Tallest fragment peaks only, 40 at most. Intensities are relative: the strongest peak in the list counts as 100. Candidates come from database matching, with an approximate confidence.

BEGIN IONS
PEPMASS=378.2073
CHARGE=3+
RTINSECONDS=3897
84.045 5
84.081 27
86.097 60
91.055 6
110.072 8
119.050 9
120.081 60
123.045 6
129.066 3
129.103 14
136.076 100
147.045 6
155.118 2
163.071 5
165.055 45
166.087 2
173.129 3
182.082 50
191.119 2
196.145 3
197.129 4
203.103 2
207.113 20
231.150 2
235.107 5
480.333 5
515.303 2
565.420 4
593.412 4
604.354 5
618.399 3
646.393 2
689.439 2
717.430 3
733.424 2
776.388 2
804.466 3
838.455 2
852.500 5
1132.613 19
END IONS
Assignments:
182.082  y1 +Y
646.393  b5
733.424  b6 +S
235.107  y2-H2O
515.303  b4-H2O
618.399  a5
84.045  Imm-E-H2O
84.081  Imm-K-NH3
86.097  Imm-L/I
120.081  Imm-F
136.076  Imm-Y
Putative peptide: KFKEISFAY (0.90)
Modified residues: none | Molecular formula: C56H81N11O14 | Theoretical neutral mass: 1131.5964 Da | Error: +3.2 ppm | Backbone bonds with an ion: 3 of 8 | Protein: DnaJ homolog subfamily A member 2 (DNAJA2, O60884) | Precursor neutral mass: 1131.600 Da | Order not shown by the fragments: K1-I5, F7-A8

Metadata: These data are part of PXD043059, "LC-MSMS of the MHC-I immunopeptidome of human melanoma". Source species: Homo sapiens. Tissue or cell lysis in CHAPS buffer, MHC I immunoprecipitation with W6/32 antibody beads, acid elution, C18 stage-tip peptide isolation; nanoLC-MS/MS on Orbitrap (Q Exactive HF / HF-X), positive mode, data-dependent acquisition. Conditions of this sample: extract: MHC class I immunoprecipitated peptides. No digest: the peptides were measured without adding a protease.